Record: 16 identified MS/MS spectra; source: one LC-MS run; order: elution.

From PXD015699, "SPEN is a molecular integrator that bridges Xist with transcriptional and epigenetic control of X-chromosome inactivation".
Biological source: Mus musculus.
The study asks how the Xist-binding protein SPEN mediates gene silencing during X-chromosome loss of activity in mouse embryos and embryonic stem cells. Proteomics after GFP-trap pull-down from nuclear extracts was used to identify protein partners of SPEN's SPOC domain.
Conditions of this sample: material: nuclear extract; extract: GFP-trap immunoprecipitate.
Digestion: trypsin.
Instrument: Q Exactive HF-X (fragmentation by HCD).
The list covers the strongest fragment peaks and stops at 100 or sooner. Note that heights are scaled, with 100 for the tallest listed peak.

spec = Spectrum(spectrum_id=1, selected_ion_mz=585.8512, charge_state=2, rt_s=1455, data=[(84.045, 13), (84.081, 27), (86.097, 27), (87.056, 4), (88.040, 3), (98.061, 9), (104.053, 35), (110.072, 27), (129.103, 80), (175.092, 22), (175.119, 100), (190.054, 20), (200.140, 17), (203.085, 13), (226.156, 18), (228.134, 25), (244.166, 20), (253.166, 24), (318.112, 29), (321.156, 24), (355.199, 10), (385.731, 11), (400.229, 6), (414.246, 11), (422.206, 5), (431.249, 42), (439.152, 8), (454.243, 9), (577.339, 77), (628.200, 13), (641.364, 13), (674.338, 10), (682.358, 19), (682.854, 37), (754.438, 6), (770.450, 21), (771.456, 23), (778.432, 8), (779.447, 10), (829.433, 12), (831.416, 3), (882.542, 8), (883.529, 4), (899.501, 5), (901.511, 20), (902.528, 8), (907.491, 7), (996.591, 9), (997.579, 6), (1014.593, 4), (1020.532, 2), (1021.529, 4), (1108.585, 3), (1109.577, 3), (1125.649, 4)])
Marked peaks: 175.12 -> y1; 901.51 -> y7; 641.36 -> b5; 754.44 -> b6; 882.54 -> b7; 996.59 -> b8; 400.23 -> y3-NH3; 253.17 -> b2-NH3; 577.34 -> prec-NH3²⁺; 84.05 -> imm. E-H2O; 84.08 -> imm. K-NH3; 86.10 -> imm. L/I; 87.06 -> imm. N
Best match: IREIELKNR
Confidence in the match: 95%
Cleavages seen: 5 of 8
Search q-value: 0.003

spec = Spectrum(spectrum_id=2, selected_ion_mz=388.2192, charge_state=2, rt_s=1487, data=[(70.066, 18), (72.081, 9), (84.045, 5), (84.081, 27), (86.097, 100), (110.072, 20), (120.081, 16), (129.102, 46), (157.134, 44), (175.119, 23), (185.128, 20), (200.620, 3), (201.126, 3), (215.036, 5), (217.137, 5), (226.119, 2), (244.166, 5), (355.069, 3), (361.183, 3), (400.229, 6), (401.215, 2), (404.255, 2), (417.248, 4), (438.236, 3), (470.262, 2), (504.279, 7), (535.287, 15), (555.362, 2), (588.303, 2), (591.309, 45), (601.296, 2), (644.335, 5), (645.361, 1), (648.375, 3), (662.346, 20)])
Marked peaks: 175.12 -> y1; 417.25 -> y3; 504.28 -> y4; 591.31 -> y5; 662.35 -> y6; 185.13 -> b2; 644.34 -> y6-H2O; 157.13 -> a2; 244.17 -> a3; 201.13 -> internal SL; 84.05 -> imm. E-H2O; 86.10 -> imm. L/I
Best match: LASSLER
Confidence in the match: 99%
Cleavages seen: 5 of 6
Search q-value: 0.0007

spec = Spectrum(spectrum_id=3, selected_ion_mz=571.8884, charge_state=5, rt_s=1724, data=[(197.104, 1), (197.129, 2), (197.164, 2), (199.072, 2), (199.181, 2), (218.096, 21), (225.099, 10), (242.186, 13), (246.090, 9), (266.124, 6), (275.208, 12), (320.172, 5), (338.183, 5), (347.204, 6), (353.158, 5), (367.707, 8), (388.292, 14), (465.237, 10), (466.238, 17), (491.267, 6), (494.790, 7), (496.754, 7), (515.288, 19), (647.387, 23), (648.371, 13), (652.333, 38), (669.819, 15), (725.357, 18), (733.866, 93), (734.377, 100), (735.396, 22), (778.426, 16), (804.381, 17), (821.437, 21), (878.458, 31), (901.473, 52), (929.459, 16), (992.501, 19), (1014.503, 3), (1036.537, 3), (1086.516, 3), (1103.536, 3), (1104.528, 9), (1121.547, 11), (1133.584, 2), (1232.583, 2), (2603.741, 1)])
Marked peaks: 275.21 -> y2; 388.29 -> y3; 367.71 -> y7²⁺; 821.44 -> y8; 878.46 -> y9; 992.50 -> y10; 496.75 -> y10²⁺; 1121.55 -> y11; 725.36 -> y14²⁺; 778.43 -> b8; 1103.54 -> y11-H2O; 1232.58 -> y12-NH3; 320.17 -> internal LSH-H2O; 338.18 -> internal LSH; 353.16 -> internal SHQ; 466.24 -> internal LSHQ
Best match: AALSHQLGSPSNKDSLQENGSSSGDLKK
Confidence in the match: 90%
Cleavages seen: 9 of 27
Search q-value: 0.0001

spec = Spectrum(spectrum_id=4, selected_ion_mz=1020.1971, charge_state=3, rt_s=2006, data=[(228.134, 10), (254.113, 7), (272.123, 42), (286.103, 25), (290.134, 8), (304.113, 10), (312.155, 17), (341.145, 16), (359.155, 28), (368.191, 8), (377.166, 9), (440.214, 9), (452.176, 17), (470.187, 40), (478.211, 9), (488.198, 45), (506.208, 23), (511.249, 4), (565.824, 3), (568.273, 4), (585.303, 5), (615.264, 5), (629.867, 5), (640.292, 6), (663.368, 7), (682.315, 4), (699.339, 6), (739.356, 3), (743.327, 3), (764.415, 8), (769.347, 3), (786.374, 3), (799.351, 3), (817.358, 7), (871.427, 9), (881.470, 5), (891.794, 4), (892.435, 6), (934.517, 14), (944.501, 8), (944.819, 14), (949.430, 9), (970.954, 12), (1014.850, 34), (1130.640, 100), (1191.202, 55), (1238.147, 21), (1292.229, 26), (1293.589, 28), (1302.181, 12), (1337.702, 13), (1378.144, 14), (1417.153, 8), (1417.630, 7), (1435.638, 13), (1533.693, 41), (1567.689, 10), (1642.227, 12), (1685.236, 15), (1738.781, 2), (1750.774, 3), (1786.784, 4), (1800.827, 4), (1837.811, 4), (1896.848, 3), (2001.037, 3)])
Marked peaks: 663.37 -> y7; 764.42 -> y8; 934.52 -> y10; 1130.64 -> y12; 565.82 -> y12²⁺; 629.87 -> y13²⁺; 881.47 -> y18²⁺; 2001.04 -> y21; 228.13 -> b2; 585.30 -> b6; 699.34 -> b7; 786.37 -> b8; 1800.83 -> b19; 368.19 -> b4-H2O; 440.21 -> b5-NH3; 568.27 -> b6-NH3; 682.32 -> b7-NH3; 769.35 -> b8-NH3
Best match: LNSAAQNSSGKPAASSSNQKPVGLTGLATSSK
Confidence in the match: 90%
Cleavages seen: 11 of 31
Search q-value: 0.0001

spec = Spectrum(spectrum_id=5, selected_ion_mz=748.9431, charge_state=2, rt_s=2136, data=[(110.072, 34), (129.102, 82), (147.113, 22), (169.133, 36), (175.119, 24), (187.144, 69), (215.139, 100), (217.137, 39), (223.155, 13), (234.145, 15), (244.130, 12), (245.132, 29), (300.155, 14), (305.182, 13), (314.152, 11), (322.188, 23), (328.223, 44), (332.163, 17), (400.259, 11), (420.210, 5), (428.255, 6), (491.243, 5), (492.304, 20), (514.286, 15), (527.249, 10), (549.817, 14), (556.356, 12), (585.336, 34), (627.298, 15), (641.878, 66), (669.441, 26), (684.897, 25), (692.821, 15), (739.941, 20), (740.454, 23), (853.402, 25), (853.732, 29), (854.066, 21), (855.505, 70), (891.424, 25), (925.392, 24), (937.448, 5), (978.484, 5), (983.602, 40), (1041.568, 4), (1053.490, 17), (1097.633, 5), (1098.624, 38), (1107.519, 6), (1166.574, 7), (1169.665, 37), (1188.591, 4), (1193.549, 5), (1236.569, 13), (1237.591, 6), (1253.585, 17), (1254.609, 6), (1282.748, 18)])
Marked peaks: 147.11 -> y1; 400.26 -> y4; 556.36 -> y5; 669.44 -> y6; 855.51 -> y8; 428.26 -> y8²⁺; 983.60 -> y9; 492.30 -> y9²⁺; 1098.62 -> y10; 549.82 -> y10²⁺; 1169.67 -> y11; 585.34 -> y11²⁺; 1282.75 -> y12; 641.88 -> y12²⁺; 215.14 -> b2; 328.22 -> b3; 514.29 -> b5; 1097.63 -> b10; 129.10 -> y1-H2O; 187.14 -> a2; 739.94 -> prec-H2O²⁺; 244.13 -> internal DK; 300.16 -> internal LAD
Best match: TLLADKGEIRVGPK
Confidence in the match: 99%
Cleavages seen: 9 of 13
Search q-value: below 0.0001
Likely co-fragmented peptide: LMSLKESSMADASK/2 at m/z 749.37, with 234.15 -> y2; 245.13 -> b2; 305.18 -> y3; 332.16 -> b3; 420.21 -> y4; 491.24 -> y5; 925.39 -> y9; 1053.49 -> y10; 1166.57 -> y11; 1193.55 -> b11

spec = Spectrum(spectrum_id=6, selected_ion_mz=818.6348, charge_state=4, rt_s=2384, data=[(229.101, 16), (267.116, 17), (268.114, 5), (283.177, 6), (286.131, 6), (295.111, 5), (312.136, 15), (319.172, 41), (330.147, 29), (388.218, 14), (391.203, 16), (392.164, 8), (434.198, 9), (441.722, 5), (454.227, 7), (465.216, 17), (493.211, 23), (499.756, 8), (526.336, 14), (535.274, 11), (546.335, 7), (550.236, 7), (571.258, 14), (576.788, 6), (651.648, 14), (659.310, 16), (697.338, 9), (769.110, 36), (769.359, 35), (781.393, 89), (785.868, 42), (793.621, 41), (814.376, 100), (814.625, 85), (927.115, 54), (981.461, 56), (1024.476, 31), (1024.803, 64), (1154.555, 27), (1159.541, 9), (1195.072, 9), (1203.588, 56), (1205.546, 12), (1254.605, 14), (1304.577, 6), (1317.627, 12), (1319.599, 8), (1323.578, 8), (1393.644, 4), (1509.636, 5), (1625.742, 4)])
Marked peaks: 319.17 -> y3; 434.20 -> y4; 571.26 -> y5; 286.13 -> y5²⁺; 781.39 -> y7; 391.20 -> y7²⁺; 441.72 -> y8²⁺; 1154.56 -> y11; 1317.63 -> y12; 659.31 -> y12²⁺; 651.65 -> y18³⁺; 1203.59 -> y22²⁺; 927.12 -> y26³⁺; 981.46 -> y27³⁺; 769.11 -> y28⁴⁺; 330.15 -> b3; 493.21 -> b4; 550.24 -> b5; 1319.60 -> b12; 1195.07 -> y22-NH3²⁺; 312.14 -> b3-H2O; 465.22 -> a4; 814.38 -> prec-NH3⁴⁺; 229.10 -> internal PM; 267.12 -> internal MY-CO; 295.11 -> internal MY; 392.16 -> internal PMY; 454.23 -> internal PLQD; 769.36 -> y28⁴⁺ iso1; 814.63 -> prec-NH3⁴⁺ iso1
Best match: TPMYGSQTPLQDGSRTPHYGSQTPLHDGSR
Confidence in the match: 90%
Cleavages seen: 13 of 29
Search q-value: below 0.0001

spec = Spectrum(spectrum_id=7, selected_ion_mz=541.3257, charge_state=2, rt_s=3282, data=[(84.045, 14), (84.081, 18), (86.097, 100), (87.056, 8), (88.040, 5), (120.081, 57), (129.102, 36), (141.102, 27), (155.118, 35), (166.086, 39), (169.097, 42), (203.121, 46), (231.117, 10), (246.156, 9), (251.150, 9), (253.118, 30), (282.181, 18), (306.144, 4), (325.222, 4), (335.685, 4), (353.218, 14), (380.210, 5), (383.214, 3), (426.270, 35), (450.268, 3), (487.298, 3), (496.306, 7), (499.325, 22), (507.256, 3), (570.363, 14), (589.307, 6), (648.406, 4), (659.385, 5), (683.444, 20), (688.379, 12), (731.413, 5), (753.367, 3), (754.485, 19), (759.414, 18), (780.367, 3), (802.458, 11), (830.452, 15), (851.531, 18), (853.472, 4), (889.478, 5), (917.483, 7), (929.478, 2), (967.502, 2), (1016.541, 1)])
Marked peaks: 499.33 -> y5; 570.36 -> y6; 683.44 -> y7; 754.49 -> y8; 851.53 -> y9; 426.27 -> y9²⁺; 231.12 -> b2; 129.10 -> y1-H2O; 203.12 -> a2; 282.18 -> internal PAL; 353.22 -> internal PALA; 450.27 -> internal PALAP; 84.08 -> imm. K-NH3; 86.10 -> imm. L/I
Best match: VMPALAPIAAK
Confidence in the match: 99%
Cleavages seen: 5 of 10
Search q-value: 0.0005

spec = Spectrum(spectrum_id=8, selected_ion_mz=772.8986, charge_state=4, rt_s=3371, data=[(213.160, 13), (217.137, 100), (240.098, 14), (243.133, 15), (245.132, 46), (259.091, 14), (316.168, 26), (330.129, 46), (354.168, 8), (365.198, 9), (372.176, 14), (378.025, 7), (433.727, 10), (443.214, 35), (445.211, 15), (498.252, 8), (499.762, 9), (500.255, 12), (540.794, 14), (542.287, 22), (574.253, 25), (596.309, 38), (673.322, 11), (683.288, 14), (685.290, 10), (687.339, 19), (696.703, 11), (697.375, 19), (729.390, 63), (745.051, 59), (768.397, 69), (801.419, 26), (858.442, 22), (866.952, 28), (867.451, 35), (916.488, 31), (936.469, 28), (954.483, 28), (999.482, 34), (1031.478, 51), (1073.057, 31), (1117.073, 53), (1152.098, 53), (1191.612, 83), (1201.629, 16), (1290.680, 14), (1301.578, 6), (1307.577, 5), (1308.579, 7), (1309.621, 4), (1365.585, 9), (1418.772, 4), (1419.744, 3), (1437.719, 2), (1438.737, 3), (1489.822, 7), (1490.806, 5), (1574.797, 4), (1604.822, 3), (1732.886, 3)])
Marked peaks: 729.39 -> y8; 365.20 -> y8²⁺; 433.73 -> y9²⁺; 498.25 -> y10²⁺; 1191.61 -> y12; 596.31 -> y12²⁺; 1290.68 -> y13; 1418.77 -> y14; 1489.82 -> y15; 1732.89 -> y17; 866.95 -> y17²⁺; 916.49 -> y18²⁺; 696.70 -> y21³⁺; 1073.06 -> y22²⁺; 1152.10 -> y24²⁺; 768.40 -> y24³⁺; 1201.63 -> y25²⁺; 801.42 -> y25³⁺; 245.13 -> b2; 316.17 -> b3; 445.21 -> b4; 574.25 -> b5; 687.34 -> b6; 858.44 -> y17-NH3²⁺; 217.14 -> a2; 213.16 -> internal LV; 243.13 -> internal EL; 259.09 -> internal EE; 330.13 -> internal AEE; 354.17 -> internal EEL-H2O; 372.18 -> internal EEL; 443.21 -> internal IAEE; 867.45 -> y17²⁺ iso1
Best match: MIAEELVASGGAQVQDAKVPVEHPQAAGASK
Confidence in the match: 99%
Cleavages seen: 17 of 30
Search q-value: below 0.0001

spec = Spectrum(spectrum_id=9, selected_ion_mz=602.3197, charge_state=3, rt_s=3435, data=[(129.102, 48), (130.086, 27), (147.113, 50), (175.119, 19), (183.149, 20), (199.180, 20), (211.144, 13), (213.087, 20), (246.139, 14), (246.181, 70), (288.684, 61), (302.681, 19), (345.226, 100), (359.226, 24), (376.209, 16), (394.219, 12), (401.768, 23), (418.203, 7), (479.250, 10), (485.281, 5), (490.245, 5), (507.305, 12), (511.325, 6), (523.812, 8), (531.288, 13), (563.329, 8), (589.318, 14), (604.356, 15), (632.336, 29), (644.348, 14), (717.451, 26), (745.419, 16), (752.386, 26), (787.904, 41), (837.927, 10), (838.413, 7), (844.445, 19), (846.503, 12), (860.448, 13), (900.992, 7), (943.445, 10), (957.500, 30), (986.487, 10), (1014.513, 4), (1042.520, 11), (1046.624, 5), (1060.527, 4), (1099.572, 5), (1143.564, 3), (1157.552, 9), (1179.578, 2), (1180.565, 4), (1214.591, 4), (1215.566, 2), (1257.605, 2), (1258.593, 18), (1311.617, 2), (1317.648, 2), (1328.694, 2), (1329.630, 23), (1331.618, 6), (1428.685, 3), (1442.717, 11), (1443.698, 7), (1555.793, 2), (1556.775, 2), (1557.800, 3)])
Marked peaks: 175.12 -> y1; 418.20 -> y3; 531.29 -> y4; 632.34 -> y5; 745.42 -> y6; 860.45 -> y7; 957.50 -> y8; 479.25 -> y8²⁺; 1060.53 -> b10; 844.45 -> y15-H2O²⁺; 211.14 -> b2-NH3; 1042.52 -> b10-H2O
Best match: VKADSFVTPDITLNER
Confidence in the match: 90%
Cleavages seen: 7 of 15
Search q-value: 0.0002

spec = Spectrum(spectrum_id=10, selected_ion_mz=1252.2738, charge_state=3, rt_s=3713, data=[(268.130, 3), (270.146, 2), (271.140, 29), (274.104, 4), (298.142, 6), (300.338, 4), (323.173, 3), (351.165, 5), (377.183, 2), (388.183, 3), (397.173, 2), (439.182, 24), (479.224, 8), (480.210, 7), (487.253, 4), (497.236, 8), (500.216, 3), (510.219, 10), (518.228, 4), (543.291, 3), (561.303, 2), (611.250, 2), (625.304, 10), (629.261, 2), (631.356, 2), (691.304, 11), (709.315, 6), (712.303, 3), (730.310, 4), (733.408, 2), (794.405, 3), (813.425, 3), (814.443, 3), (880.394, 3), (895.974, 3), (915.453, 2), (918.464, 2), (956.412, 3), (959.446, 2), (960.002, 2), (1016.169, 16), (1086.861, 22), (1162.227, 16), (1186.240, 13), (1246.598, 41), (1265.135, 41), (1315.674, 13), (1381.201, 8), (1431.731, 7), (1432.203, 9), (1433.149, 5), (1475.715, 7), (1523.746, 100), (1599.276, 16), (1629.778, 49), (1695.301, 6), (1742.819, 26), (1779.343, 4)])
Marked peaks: 631.36 -> y5; 814.44 -> y12²⁺; 895.97 -> y13²⁺; 960.00 -> y14²⁺; 1265.14 -> y19²⁺; 1315.67 -> y20²⁺; 1381.20 -> y21²⁺; 1431.73 -> y22²⁺; 1523.75 -> y24²⁺; 1629.78 -> y26²⁺; 1742.82 -> y28²⁺; 1162.23 -> y28³⁺; 271.14 -> b3; 497.24 -> b5; 709.32 -> b7; 351.17 -> b4-NH3; 479.22 -> b5-H2O; 480.21 -> b5-NH3; 691.30 -> b7-H2O; 1246.60 -> prec-NH3³⁺; 298.14 -> internal APE; 397.17 -> internal PDPS; 439.18 -> internal PEPD; 518.23 -> internal PSTMT; 629.26 -> internal PDPSTM
Best match: QAAPEPDPSTMTPQEQQQYWYRQHLLSLQQR
Confidence in the match: 90%
Cleavages seen: 11 of 30
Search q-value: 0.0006

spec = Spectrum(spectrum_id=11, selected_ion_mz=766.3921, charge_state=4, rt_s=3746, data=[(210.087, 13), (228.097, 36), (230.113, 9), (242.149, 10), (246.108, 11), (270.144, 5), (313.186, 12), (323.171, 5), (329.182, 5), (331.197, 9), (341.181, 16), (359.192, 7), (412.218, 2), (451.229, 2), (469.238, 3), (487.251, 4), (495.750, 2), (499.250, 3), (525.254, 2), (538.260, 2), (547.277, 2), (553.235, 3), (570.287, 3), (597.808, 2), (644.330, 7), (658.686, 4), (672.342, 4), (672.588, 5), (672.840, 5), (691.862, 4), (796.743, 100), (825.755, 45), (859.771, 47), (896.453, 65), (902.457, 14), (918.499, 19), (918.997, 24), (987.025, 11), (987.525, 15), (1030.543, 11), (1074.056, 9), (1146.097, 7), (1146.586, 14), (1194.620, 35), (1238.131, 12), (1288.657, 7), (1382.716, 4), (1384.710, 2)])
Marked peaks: 547.28 -> y3; 644.33 -> y4; 1382.72 -> y12; 691.86 -> y12²⁺; 918.50 -> y16²⁺; 987.03 -> y17²⁺; 1030.54 -> y18²⁺; 1074.06 -> y19²⁺; 1146.10 -> y21²⁺; 1194.62 -> y22²⁺; 796.74 -> y22³⁺; 1238.13 -> y23²⁺; 825.76 -> y23³⁺; 1288.66 -> y24²⁺; 246.11 -> b3; 359.19 -> b4; 487.25 -> b5; 228.10 -> b3-H2O; 341.18 -> b4-H2O; 469.24 -> b5-H2O; 570.29 -> b6-H2O; 331.20 -> a4; 230.11 -> internal QT; 242.15 -> internal LQ; 329.18 -> internal SLQ; 553.24 -> internal PGSSSH; 919.00 -> y16²⁺ iso1; 987.53 -> y17²⁺ iso1
Best match: ASSLQTSPGSSSHLSPRPPLGSSLSPWWR
Confidence in the match: 99%
Cleavages seen: 13 of 28
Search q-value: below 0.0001

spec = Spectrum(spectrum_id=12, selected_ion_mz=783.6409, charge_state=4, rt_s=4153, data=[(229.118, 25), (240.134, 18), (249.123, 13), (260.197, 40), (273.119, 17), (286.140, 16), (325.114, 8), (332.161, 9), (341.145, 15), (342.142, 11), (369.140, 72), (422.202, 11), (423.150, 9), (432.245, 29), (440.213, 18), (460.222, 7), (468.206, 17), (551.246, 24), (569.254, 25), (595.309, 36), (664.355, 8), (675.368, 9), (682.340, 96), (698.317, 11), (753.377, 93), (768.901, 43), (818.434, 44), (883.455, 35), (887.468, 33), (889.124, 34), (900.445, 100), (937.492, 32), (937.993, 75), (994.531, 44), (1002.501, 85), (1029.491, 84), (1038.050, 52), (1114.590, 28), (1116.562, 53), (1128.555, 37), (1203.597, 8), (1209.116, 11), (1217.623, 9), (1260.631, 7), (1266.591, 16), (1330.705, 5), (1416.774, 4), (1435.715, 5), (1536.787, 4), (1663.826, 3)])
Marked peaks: 260.20 -> y2; 432.25 -> y4; 595.31 -> y5; 682.34 -> y6; 753.38 -> y7; 900.45 -> y8; 1029.49 -> y9; 1128.56 -> y10; 369.14 -> b4; 468.21 -> b5; 569.25 -> b6; 1266.59 -> b12; 1002.50 -> b19²⁺; 1116.56 -> b21²⁺; 551.25 -> b6-H2O; 698.32 -> b7-H2O; 341.15 -> a4; 440.21 -> a5; 229.12 -> internal EV; 249.12 -> internal TF; 286.14 -> internal GEV; 423.15 -> internal SYGD
Best match: (pyro)-QAGEVTFADAHRPKLNEGVVEFASYGDLK
Confidence in the match: 90%
Cleavages seen: 12 of 28
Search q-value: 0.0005

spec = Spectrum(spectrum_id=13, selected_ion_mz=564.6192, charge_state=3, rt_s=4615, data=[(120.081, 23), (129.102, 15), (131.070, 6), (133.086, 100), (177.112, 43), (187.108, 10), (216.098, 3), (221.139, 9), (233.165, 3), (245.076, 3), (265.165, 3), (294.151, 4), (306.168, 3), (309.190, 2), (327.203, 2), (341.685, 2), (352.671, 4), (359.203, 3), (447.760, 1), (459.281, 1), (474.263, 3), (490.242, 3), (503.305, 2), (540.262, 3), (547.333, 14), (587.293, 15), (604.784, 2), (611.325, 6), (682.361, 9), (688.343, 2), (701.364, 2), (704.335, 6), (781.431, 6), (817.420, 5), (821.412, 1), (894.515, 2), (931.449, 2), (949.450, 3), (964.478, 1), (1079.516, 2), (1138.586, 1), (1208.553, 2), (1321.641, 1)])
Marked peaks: 359.20 -> y3; 490.24 -> y4; 587.29 -> y5; 294.15 -> y5²⁺; 688.34 -> y6; 949.45 -> y9; 931.45 -> y9-H2O; 187.11 -> a2; 120.08 -> imm. F
Best match: DVTNLTVGGFTPMSPR
Confidence in the match: 90%
Cleavages seen: 5 of 15
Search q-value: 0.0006

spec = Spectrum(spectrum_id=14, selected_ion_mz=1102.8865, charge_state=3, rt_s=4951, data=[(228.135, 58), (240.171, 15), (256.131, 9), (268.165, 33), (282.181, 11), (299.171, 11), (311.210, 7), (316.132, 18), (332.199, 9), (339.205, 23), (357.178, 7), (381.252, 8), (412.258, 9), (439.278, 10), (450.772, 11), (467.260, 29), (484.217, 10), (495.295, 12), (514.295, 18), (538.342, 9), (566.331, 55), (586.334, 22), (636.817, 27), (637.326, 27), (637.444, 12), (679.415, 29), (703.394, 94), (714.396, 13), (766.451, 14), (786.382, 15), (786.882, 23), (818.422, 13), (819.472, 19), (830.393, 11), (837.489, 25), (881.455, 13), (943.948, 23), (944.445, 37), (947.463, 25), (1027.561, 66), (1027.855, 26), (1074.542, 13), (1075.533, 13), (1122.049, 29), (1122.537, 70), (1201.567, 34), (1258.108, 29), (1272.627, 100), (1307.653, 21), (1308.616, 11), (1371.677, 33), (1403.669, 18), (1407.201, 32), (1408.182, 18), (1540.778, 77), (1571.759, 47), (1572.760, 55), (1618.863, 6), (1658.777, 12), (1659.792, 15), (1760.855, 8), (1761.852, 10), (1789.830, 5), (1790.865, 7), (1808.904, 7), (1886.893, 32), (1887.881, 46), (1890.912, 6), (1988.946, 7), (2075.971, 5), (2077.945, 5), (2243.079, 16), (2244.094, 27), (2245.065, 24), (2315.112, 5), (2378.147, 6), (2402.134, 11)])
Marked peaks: 703.39 -> y6; 818.42 -> y7; 947.46 -> y8; 1272.63 -> y11; 636.82 -> y11²⁺; 1403.67 -> y12; 1571.76 -> y14; 786.38 -> y14²⁺; 1658.78 -> y15; 1789.83 -> y16; 1886.89 -> y17; 943.95 -> y17²⁺; 228.14 -> b2; 495.30 -> b5; 566.33 -> b6; 256.13 -> internal SAP; 268.17 -> internal PGI; 299.17 -> internal GIAG; 316.13 -> internal PMS; 339.21 -> internal PGIA; 357.18 -> internal PAST; 467.26 -> internal PGIAGA; 786.88 -> y14²⁺ iso1; 944.45 -> y17²⁺ iso1; 1572.76 -> y14 iso1; 1659.79 -> y15 iso1; 1887.88 -> y17 iso1
Best match: VQPGIAGAVISAPASTPMSPAMPLDEDPSKLCR
Confidence in the match: 90%
Cleavages seen: 12 of 32
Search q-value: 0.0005

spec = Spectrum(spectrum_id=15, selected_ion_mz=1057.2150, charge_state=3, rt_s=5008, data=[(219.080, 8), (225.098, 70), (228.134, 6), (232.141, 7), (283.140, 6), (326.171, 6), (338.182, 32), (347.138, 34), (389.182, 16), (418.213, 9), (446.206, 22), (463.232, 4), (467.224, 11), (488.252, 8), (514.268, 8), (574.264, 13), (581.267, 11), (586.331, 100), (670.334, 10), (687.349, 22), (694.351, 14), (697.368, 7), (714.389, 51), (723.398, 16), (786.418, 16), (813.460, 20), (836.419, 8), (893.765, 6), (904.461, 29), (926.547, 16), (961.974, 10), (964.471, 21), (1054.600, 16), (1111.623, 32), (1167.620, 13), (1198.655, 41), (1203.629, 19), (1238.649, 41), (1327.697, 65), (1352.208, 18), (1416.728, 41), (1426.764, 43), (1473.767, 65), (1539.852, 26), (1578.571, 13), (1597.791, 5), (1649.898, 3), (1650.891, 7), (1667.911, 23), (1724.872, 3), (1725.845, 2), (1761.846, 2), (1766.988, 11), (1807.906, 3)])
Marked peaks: 723.40 -> y12²⁺; 1238.65 -> y22²⁺; 1352.21 -> y24²⁺; 1416.73 -> y25²⁺; 225.10 -> b2; 338.18 -> b3; 467.22 -> b4; 581.27 -> b5; 694.35 -> b6; 836.42 -> b8; 1167.62 -> b11; 1724.87 -> b16; 714.39 -> y12-H2O²⁺; 326.17 -> internal EVP
Best match: SHIENIAAFLASQNEVPATPLEELTYRR
Confidence in the match: 90%
Cleavages seen: 8 of 27
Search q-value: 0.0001

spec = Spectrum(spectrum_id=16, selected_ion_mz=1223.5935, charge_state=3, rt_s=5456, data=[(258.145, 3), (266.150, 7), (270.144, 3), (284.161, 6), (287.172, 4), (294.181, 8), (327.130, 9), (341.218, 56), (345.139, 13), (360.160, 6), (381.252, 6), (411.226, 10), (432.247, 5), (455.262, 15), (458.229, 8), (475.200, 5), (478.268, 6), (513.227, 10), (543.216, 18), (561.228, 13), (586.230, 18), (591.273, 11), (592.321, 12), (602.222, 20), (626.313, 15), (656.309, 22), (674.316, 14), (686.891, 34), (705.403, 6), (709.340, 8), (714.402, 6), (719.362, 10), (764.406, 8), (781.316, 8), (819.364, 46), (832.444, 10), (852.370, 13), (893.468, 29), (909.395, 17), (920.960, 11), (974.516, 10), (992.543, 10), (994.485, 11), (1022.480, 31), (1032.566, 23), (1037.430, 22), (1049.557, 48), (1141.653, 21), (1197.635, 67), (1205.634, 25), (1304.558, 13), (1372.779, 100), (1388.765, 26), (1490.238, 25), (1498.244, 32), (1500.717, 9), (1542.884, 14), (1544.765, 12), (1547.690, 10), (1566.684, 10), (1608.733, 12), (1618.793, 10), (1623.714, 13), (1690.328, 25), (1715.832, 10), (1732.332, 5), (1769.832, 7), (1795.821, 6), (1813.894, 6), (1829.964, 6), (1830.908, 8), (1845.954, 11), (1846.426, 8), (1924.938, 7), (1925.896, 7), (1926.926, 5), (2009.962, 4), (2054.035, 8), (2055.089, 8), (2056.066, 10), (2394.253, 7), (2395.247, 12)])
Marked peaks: 341.22 -> y3; 455.26 -> y4; 592.32 -> y5; 705.40 -> y6; 893.47 -> y8; 992.54 -> y9; 1049.56 -> y10; 1372.78 -> y13; 686.89 -> y13²⁺; 1542.88 -> y15; 2056.07 -> y20; 2394.25 -> y24; 1197.64 -> y24²⁺; 1498.24 -> y29²⁺; 360.16 -> b3; 561.23 -> b6; 674.32 -> b7; 543.22 -> b6-H2O; 656.31 -> b7-H2O; 258.15 -> internal GSL; 327.13 -> internal PND; 345.14 -> internal SEAG; 381.25 -> internal GLPL; 602.22 -> internal PNDM(ox)Q; 2395.25 -> y24 iso1
Best match: DLMGGSLPNDM(ox)QPGPSPESEAGLPLLGVGMIHNPPK
Confidence in the match: 90%
Cleavages seen: 14 of 35
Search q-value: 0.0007